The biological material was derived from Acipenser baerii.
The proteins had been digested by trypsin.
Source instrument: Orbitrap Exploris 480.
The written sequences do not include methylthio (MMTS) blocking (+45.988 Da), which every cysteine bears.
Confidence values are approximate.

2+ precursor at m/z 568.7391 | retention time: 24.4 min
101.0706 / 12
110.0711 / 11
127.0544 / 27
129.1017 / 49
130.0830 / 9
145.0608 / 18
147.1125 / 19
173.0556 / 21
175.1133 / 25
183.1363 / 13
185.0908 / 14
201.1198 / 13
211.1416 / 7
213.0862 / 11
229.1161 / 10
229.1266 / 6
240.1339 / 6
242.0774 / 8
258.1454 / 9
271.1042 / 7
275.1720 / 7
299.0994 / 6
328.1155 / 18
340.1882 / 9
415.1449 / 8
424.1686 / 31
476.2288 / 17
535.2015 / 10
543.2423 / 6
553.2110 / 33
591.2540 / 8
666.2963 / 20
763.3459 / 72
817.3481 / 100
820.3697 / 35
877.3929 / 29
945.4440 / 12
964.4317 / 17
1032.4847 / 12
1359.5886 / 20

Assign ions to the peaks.
147.1125: y1+; 275.1720: y2+; 424.1686: y3+; 553.2110: y4+; 666.2963: y5+; 763.3459: y6+; 820.3697: y7+; 877.3929: y8+; 964.4317: y9+; 173.0556: b2+; 129.1017: y1-H2O+; 258.1454: y2-NH3+; 535.2015: y4-H2O+; 242.0774: b3-H2O+; 299.0994: b4-H2O+; 145.0608: a2+; 340.1882: internal-PLE; 101.0706: Q immonium

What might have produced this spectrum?
GDSGGPLECQK [99%]